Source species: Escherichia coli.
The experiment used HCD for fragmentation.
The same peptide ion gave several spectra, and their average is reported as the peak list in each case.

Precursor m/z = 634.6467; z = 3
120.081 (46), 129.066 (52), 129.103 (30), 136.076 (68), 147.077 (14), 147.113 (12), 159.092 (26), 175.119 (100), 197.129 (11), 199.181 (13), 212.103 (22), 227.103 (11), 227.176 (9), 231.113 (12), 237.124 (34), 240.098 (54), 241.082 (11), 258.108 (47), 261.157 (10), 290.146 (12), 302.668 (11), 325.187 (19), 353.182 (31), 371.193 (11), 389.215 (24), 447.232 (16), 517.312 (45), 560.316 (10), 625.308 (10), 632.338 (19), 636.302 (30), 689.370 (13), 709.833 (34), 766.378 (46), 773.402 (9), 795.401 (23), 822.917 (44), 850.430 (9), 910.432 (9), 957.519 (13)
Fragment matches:
- 175.119: y1 +R
- 290.146: y2 +D
- 389.215: y3 +V
- 517.312: y4 +K
- 632.338: y5 +D
- 795.401: y6 +Y
- 910.432: y7 +D
- 636.302: y10 2+ +PE[+21.9819]I
- 709.833: y11 2+ +F
- 766.378: y12 2+ +I
- 822.917: y13 2+ +I
- 258.108: b2 +EQ
- 371.193: b3 +I
- 240.098: b2-H2O
- 241.082: b2-NH3
- 353.182: b3-H2O
- 199.181: internal-II-CO
- 227.176: internal-II
- 261.157: internal-IF
- 120.081: F immonium
- 136.076: Y immonium
Proposed peptide: EQIIFPEIDYDKVDR with a sodium ion in place of a proton (+21.982 Da); the site is not settled, 0.99
Protein: Large ribosomal subunit protein uL5 (rplE, P62399)
Residues: 134-148
Organism: Escherichia coli